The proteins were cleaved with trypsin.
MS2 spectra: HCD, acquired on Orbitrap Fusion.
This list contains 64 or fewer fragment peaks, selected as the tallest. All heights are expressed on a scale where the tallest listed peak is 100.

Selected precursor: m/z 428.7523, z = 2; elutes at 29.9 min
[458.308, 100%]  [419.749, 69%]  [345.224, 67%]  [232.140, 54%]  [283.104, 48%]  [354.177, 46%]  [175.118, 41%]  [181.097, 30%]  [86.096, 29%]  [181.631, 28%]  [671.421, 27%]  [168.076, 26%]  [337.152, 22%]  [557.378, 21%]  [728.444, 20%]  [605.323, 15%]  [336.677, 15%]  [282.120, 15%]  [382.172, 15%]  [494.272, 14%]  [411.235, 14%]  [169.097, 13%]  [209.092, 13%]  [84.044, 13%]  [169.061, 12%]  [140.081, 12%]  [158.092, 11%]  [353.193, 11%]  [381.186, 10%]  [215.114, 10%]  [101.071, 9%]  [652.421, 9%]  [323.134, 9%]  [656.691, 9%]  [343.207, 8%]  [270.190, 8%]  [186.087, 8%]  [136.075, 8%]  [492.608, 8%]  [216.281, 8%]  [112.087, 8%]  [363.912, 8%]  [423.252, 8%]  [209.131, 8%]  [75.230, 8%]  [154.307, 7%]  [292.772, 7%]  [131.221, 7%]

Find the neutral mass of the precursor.
It comes to 855.490 Da, via (m/z − 1.00728) × 2.

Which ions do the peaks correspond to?
175.12 = y1; 232.14 = y2; 345.22 = y3; 458.31 = y4; 557.38 = y5; 671.42 = y6; 728.44 = y7; 186.09 = b2; 215.11 = y2-NH3; 168.08 = b2-H2O; 169.06 = b2-NH3; 282.12 = b3-H2O; 283.10 = b3-NH3; 381.19 = b4-H2O; 382.17 = b4-NH3; 494.27 = b5-H2O; 101.07 = a1; 158.09 = a2; 419.75 = precursor-H2O^2; 84.04 = immonium Q-NH3; 86.10 = immonium L/I; 112.09 = immonium R-NH3

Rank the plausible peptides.
QGNVLIGR
Confidence: 99%

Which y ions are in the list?
y1, y2, y3, y4, y5, y6 and y7.

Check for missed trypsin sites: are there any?
No missed cleavages.

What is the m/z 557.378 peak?
m/z 557.378 is labelled y5, which refers to the last 5 residues (VLIGR), charge 1+.